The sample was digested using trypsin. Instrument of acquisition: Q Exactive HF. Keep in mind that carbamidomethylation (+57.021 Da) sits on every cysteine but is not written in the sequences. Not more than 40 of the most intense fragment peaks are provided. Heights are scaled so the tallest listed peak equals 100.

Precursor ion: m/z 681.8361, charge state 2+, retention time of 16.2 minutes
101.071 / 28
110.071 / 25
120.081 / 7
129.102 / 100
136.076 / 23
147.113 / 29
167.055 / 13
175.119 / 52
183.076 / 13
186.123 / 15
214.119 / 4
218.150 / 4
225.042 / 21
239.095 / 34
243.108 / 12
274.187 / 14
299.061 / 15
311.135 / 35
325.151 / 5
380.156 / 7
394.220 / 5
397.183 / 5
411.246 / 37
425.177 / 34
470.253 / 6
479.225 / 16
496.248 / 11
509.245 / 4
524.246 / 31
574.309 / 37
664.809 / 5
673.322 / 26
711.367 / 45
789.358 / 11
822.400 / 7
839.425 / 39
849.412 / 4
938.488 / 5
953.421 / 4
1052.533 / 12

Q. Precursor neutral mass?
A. From (m/z − 1.00728) × 2 we get 1361.658 Da.

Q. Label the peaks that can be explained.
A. 101.071 (imm. Q), 110.071 (imm. H), 136.076 (imm. Y), 175.119 (y1), 183.076 (b2), 186.123 (internal NV-CO), 214.119 (internal NV), 243.108 (internal QN), 274.187 (y2), 311.135 (b3), 394.220 (y3-NH3), 397.183 (a4), 411.246 (y3), 425.177 (b4), 496.248 (a5), 524.246 (b5), 574.309 (y4), 673.322 (precursor-NH3++), 711.367 (y5), 789.358 (b7), 822.400 (y6-NH3), 839.425 (y6), 938.488 (y7), 1052.533 (y8)

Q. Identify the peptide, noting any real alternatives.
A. {"[Gln->pyro-Glu]-QAQNVQHYHVR": "99%"}

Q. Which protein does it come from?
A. Peptidoglycan-recognition protein (PGLYRP1, H2CNR1), residues 70 to 80.

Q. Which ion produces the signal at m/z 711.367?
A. What appears at m/z 711.367 is y5, namely the last 5 residues (HYHVR), charge 1+.